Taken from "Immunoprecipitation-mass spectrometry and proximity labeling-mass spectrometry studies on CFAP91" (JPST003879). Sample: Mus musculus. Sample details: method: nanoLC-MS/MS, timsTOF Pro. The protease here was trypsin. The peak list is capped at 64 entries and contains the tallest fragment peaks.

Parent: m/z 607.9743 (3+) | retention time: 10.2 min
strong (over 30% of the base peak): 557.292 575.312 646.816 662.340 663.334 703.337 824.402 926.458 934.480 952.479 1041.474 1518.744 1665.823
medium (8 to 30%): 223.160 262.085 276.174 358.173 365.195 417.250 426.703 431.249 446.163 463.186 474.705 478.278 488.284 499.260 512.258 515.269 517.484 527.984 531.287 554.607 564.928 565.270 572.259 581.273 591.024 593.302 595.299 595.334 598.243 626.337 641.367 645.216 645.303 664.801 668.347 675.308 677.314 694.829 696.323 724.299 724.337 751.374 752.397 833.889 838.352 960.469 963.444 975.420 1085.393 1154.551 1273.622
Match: [Carbamidomethyl]-VFINHLDTYSSGNIGK, 0.90
Mods: carbamidomethylation on the N-terminus
Error: -2.5 ppm
Explained intensity: 52%
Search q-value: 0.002
Taxon: Mus musculus
Precursor neutral mass: 1820.901 Da
Residues whose order the peaks leave open: N13-K16
Assignments:
a2: 276.174
b3: 417.250
int INHL: 478.278
y5: 488.284
b8(2+): 499.260
int FINH: 512.258
b4: 531.287
y6-18: 557.292
y6: 575.312
y7: 662.340
b5: 668.347
y13-17(2+): 694.829
b12(2+): 696.323
y13(2+): 703.337
y14-17(2+): 751.374
y15-18(2+): 824.402
y9: 926.458
y10: 1041.474
y11: 1154.551
y12-18: 1273.622
y14: 1518.744
y15: 1665.823